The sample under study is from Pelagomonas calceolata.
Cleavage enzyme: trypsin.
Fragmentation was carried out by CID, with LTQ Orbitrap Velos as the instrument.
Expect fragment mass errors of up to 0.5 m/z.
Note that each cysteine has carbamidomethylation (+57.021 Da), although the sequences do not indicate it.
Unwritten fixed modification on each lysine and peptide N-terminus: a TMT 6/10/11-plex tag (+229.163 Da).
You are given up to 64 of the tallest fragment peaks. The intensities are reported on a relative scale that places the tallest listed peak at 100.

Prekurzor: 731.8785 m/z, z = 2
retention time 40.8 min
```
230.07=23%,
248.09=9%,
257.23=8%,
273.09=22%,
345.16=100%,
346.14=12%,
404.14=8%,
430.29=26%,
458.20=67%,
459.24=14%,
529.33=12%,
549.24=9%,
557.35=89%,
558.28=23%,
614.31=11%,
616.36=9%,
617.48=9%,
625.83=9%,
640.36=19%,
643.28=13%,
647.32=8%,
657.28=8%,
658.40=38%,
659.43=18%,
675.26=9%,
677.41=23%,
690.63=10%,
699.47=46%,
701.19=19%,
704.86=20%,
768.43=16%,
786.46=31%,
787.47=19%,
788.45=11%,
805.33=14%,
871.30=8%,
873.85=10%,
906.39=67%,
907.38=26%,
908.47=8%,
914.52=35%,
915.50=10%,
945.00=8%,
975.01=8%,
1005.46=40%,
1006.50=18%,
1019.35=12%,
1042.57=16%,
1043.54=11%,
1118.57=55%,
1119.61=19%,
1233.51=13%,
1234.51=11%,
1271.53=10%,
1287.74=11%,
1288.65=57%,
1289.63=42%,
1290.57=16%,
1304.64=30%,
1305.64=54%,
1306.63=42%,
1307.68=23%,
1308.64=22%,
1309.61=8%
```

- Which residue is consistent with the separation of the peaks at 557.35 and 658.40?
  A residue mass of 101.05, that of threonine (T), matches the observed gap of 101.05.

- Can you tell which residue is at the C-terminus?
  The residue is arginine (R).

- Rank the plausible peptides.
  DLVTQQQMDR
Estimated probability: 0.99
Could also be: none in contention

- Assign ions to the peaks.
  345.16 -> b1; 557.35 -> b3; 906.39 -> y7; 458.20 -> b2; 1288.65 -> b9; 1118.57 -> y9; 1289.63 -> b9 iso1; 1005.46 -> y8; 658.40 -> b4; 914.52 -> b6; 786.46 -> b5; 430.29 -> a2; 907.38 -> y7 iso1; 677.41 -> y5; 558.28 -> b3 iso1; 273.09 -> y2-17; 640.36 -> b4-18; 1119.61 -> y9 iso1; 787.47 -> b5 iso1; 1006.50 -> y8 iso1; 659.43 -> b4 iso1; 768.43 -> b5-18; 1042.57 -> b7; 805.33 -> y6; 459.24 -> b2 iso1; 529.33 -> a3; 1043.54 -> b7 iso1; 1271.53 -> b9-17; 915.50 -> b6 iso1; 549.24 -> y4; 404.14 -> y3-17

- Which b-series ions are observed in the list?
  b1, b2, b3, b4, b5, b6, b7 and b9.

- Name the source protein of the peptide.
  CobW C-terminal domain-containing protein (PECAL_3P15180, A0A8J2SRV0), residues 255 to 264.

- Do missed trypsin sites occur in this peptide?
  It has none.